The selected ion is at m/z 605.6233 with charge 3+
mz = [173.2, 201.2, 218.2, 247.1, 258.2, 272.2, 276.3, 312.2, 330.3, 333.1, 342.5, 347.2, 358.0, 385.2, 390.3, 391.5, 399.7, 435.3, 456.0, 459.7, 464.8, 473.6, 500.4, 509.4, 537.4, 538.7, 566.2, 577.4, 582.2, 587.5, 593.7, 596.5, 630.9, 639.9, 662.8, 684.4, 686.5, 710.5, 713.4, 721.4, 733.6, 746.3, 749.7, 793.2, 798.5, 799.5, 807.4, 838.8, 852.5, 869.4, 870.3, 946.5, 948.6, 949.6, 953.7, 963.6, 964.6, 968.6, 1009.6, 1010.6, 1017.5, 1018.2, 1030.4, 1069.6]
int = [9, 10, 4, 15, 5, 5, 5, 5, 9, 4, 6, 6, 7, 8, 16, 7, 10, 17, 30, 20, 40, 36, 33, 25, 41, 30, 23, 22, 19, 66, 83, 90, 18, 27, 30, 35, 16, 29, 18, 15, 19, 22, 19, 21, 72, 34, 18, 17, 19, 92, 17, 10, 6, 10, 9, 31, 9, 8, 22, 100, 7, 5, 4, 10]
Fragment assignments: y2+ +AK = 218.2, y4+ +GD = 390.3, y5+ +F = 537.4, y6+ +F = 684.4, y7+ +N = 798.5, y7++ = 399.7, y8+ +A = 869.4, y8++ = 435.3, y9+ +V = 968.6, y10+ +T = 1069.6, y15++ = 807.4, y15+++ = 538.7, b3+ +SNK = 330.3, b7+ = 746.3, b9+ +TV = 946.5, b9++ = 473.6, b10+ +A = 1017.5, b10++ = 509.4, b11++ +N = 566.2, b12++ +F = 639.9, b13++ +F = 713.4, y2-NH3+ = 201.2, b3-H2O+ = 312.2, b9-H2O++ = 464.8, b10-H2O++ = 500.4, b12-H2O++ = 630.9, y8+ isotope = 870.3
Candidate: SNKGETETVANFFGDAK
How sure: confident, 99%
Modified residues: none | Monoisotopic mass: 1813.8483 Da | Precursor error: -0.1 ppm | Explained intensity: 44% | Backbone bonds with an ion: 10 of 16 | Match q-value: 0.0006 | Source protein: Uncharacterized protein (NWMN_0763, A0A0H3K7P0) | Order not fixed by the main ion series: S1-N2, G4-E7, G14-D15, A16-K17

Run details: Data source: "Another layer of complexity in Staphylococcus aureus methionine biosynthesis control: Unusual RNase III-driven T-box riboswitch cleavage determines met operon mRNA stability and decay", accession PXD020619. Sample: Staphylococcus aureus subsp. aureus str. Newman. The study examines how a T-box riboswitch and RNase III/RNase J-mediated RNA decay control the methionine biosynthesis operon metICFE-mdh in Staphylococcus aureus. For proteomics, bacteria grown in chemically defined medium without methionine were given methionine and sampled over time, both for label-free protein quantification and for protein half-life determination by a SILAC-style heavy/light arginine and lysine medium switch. Proteins were cut into peptides with trypsin. MS2 resolution: low (0.5 m/z tolerance).